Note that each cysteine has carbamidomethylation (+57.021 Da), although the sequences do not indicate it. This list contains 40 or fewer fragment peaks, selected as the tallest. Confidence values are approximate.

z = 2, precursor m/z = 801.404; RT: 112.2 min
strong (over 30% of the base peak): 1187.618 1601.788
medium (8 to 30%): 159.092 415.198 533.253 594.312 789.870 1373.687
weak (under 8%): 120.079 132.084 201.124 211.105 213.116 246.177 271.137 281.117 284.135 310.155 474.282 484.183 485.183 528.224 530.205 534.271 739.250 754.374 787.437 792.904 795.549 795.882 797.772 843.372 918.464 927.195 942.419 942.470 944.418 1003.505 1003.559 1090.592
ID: DIWPSTDEIAEVVK
Confidence: probable, 85%
Formula: C72H112N16O25
Theoretical neutral mass: 1600.7985 Da
Cleavages seen: 4 of 13
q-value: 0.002
Observed mass: 1600.793 Da
Identified fragments:
  246.177 y2
  1187.618 y11
  594.312 y11^2
  1373.687 y12
  415.198 b3
  944.418 b8
  211.105 b2-18
  201.124 a2
  792.904 parent-17^2
  159.092 W immonium

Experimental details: Embryos from imbibed half-grains were extracted in 8 M urea, digested with Lys-C and trypsin, and SDB-XC desalted. Phosphopeptides were enriched by HAMMOC titania tips and analysed by LC-MS/MS on a TripleTOF 5600. The sample: organism: Hordeum vulgare; strain: Golden Promise; material: embryo; extract: phosphopeptide enrichment (HAMMOC, titania). Digestion: trypsin. Data acquired on TripleTOF 5600.